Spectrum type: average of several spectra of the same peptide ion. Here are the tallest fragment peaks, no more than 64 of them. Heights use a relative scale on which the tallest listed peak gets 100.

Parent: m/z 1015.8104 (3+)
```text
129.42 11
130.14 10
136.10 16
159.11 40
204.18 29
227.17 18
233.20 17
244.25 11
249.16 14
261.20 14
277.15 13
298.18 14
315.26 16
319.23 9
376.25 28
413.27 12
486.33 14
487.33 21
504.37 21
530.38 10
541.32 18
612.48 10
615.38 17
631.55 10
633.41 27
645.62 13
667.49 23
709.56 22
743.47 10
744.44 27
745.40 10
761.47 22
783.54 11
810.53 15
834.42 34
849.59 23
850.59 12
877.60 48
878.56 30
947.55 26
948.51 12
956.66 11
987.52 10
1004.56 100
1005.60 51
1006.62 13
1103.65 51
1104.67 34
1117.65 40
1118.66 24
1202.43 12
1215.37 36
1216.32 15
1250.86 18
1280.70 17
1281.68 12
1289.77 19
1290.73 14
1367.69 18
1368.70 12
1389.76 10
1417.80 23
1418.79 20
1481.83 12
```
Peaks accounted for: y9 (1004.56), y9 iso1 (1005.60), b9 (1103.65), b7 (877.60), y10 (1117.65), Imm-W (159.11), b9 iso1 (1104.67), b7 iso1 (878.56), y2 (204.18), y4 (376.25), y7-NH3 (744.44), y6 (633.41), y8 (947.55), y10 iso1 (1118.66), a7 (849.59), b11 (1417.80), b5 (667.49), y7 (761.47), b11^2+ (709.56), y5 (504.37), y5-NH3 (487.33), b11 iso1 (1418.79), b10 (1289.77), y12 (1367.69), y11 (1280.70), y6-H2O (615.38), Imm-Y (136.10), b10 iso1 (1290.73), a2 (249.16), y5-H2O (486.33), b2 (277.15), b10^2+ (645.62), y8 iso1 (948.51), y13 (1481.83), y12 iso1 (1368.70), y11 iso1 (1281.68), y7-NH3 iso1 (745.40), y9-NH3 (987.52), y7-H2O (743.47), y3 (319.23)
Likeliest peptide: FESFRPLPEWQFNSYLGWQEQGDGK (99%)
Modifications: none
Chemical formula: C142H193N35O41
Theoretical neutral mass: 3044.4093 Da
Matched intensity: 73%
Source protein: Sulfite reductase [ferredoxin], chloroplastic (SIR, O23813)
Taxon: Zea mays
Stretches of unproven order: F1-E2, S3-R5, P6-L7, P8-E9, G24-K25

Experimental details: This one is from Zea mays. Dissociation method: HCD. The fragment scans are low resolution (about ±0.5 m/z).